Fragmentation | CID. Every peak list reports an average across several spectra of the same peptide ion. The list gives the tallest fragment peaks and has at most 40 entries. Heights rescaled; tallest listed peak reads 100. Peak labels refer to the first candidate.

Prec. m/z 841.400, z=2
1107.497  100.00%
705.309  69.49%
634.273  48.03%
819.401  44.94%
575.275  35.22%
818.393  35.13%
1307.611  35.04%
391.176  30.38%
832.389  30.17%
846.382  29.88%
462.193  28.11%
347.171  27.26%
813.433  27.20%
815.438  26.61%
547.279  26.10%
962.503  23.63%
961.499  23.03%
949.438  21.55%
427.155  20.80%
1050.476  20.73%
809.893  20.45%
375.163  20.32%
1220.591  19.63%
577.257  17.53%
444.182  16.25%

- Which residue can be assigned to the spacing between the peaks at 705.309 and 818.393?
  It works out to 113.084, which fits leucine or isoleucine (L/I) (residue mass 113.084).

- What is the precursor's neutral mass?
  First m/z − 1.00728, then × 2: 1680.785 Da.

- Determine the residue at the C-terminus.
  K, lysine.

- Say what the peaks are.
  391.176 [y3 +DEK] | 577.257 [y4 +W] | 634.273 [y5 +G] | 705.309 [y6 +A] | 818.393 [y7 +I] | 949.438 [y8 +M] | 1050.476 [y9 +T] | 1107.497 [y10 +G] | 1220.591 [y11 +I] | 1307.611 [y12 +S] | 375.163 [b4] | 462.193 [b5 +S] | 575.275 [b6 +I] | 444.182 [b5-H2O] | 347.171 [a4] | 547.279 [a6] | 832.389 [prec-H2O++]

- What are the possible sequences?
  GM(ox)GLSIGTMIAGWDEK (99%)

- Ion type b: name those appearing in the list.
  b4, b5 and b6.